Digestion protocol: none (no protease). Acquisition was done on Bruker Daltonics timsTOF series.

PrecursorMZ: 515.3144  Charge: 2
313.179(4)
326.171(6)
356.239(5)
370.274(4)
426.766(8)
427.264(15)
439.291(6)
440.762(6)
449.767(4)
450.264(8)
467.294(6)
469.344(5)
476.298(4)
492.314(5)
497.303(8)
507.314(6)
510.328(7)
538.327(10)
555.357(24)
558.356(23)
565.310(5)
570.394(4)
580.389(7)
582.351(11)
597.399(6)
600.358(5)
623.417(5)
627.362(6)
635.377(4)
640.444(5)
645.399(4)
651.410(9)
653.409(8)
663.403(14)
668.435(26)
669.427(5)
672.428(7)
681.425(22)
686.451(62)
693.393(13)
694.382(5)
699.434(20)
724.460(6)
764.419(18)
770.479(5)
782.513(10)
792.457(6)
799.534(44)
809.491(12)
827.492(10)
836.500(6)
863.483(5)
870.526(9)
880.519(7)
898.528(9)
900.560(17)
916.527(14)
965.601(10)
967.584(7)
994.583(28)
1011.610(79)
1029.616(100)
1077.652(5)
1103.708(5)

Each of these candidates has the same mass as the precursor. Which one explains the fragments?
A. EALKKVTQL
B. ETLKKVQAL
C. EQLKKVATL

Answer: B
The matched b and y ions number 5 for A, 7 for B and 4 for C.

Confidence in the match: 0.99
Matched peaks:
313.179 → y3-H2O
326.171 → b3-H2O
370.274 → int LKK
427.264 → int KVQA
440.762 → b8-H2O++
449.767 → b8++
469.344 → int LKKV
558.356 → y5
582.351 → b5-H2O
669.427 → y6-NH3
681.425 → b6-H2O
686.451 → y6
699.434 → b6
782.513 → y7-NH3
799.534 → y7
827.492 → b7
870.526 → a8
880.519 → b8-H2O
898.528 → b8
1029.616 → precursor